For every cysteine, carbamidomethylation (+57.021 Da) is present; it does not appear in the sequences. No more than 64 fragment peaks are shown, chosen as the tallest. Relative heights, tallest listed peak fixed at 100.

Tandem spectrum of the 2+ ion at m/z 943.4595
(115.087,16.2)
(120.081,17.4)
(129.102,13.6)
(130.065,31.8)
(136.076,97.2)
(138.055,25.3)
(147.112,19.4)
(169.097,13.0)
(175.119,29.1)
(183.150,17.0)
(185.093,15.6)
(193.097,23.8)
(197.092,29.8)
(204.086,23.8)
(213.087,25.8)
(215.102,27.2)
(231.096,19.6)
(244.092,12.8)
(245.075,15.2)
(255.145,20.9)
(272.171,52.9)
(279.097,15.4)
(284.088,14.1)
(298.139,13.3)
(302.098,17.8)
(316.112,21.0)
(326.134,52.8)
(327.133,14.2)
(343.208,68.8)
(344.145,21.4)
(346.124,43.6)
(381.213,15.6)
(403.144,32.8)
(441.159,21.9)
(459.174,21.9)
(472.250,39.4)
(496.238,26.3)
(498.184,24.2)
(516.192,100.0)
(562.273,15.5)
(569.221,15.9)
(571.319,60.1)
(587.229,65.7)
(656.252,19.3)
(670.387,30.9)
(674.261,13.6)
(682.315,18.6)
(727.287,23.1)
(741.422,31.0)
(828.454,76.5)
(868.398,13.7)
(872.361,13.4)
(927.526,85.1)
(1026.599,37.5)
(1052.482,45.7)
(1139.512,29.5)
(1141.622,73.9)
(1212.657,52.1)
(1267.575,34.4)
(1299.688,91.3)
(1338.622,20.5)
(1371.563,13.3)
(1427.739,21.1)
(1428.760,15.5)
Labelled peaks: 169.10 -> AP internal; 175.12 -> y(1); 197.09 -> b(2)-18; 213.09 -> TE-18 internal; 215.10 -> b(2); 231.10 -> TE internal; 244.09 -> DGA internal; 245.08 -> ED internal; 255.15 -> y(2)-17; 272.17 -> y(2); 284.09 -> EDG-18 internal; 298.14 -> EAP internal; 302.10 -> EDG internal; 326.13 -> b(3)-18; 343.21 -> y(3); 344.15 -> b(3); 346.12 -> TED internal; 403.14 -> TEDG internal; 441.16 -> b(4)-18; 459.17 -> b(4); 472.25 -> y(4); 498.18 -> b(5)-18; 516.19 -> b(5); 569.22 -> b(6)-18; 571.32 -> y(5); 587.23 -> b(6); 656.25 -> b(7)-18; 670.39 -> y(6); 674.26 -> b(7); 727.29 -> b(8)-18; 741.42 -> y(7); 828.45 -> y(8); 927.53 -> y(9); 1026.60 -> y(10); 1141.62 -> y(11); 1212.66 -> y(12); 1299.69 -> y(13); 1427.74 -> y(15)
Peptide call: (+42.01)-ATEDGASADVVSAVVEAPR
Confidence: near certain, 99%
PTMs: acetylation on the N-terminus
Chemical formula: C78H128N22O32
Theoretical neutral mass: 1884.9065 Da
Error: -1.1 ppm
Bond coverage: 17 of 18
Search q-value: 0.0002
Species: Chlorella vulgaris
Probable second peptide in the scan: AAYDEAGASPSWWDSFK (2+, m/z 944.41): 147.11 -> y(1); 381.21 -> y(3); 496.24 -> y(4); 682.32 -> y(5); 868.40 -> y(6); 1052.48 -> y(8); 1139.51 -> y(9); 1267.58 -> y(11)

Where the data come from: organism=Chlorella vulgaris. The sample: material: whole cells; treatment: spark discharge; extract: pellet; time: directly processed. The protease here was trypsin. Recorded with HCD fragmentation (instrument: Q Exactive).